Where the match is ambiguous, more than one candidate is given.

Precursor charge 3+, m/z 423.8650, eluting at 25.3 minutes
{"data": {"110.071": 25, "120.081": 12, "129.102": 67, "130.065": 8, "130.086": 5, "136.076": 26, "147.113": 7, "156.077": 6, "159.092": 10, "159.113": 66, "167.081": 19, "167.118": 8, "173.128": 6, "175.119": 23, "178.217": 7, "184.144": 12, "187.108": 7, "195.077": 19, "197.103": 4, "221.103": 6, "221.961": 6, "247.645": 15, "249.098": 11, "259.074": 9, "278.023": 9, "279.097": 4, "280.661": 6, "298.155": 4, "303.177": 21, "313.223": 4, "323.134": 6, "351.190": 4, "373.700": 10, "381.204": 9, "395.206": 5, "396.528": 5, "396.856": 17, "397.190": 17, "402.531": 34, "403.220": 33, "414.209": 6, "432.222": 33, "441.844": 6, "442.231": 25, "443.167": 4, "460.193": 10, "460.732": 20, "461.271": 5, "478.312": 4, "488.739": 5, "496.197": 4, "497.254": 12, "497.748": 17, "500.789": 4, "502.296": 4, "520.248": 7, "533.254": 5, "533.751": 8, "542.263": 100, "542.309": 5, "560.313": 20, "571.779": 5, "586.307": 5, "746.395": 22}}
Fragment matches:
175.119 → y1 +R
303.177 → y2 +Q
432.222 → y3 +E
560.313 → y4 +K
280.661 → y4^2
746.395 → y5 +W
373.700 → y5^2
442.231 → y6^2 +H
259.074 → b2 +[Gln->pyro-Glu]-QM[Oxidation]
414.209 → y3-18
542.309 → y4-18
497.254 → y7-18^2
497.748 → y7-17^2
195.077 → b2-64
323.134 → b3-64
460.193 → b4-64
402.531 → precursor-64^3
110.071 → Imm-H
159.092 → Imm-W
Ranked matches:
  [Gln->pyro-Glu]-QM[Oxidation]QHWKEQR - very strong
Error: +0.9 ppm
Explained intensity: 35%
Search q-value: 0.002
Protein: Catalase (CAT, P04040)
Species: Homo sapiens

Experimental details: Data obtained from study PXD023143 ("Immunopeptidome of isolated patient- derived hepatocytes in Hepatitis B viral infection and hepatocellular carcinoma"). The sample was obtained from Homo sapiens. There was no protease digestion in this experiment. The measurements used Orbitrap Fusion Lumos as the mass spectrometer and HCD for fragmentation.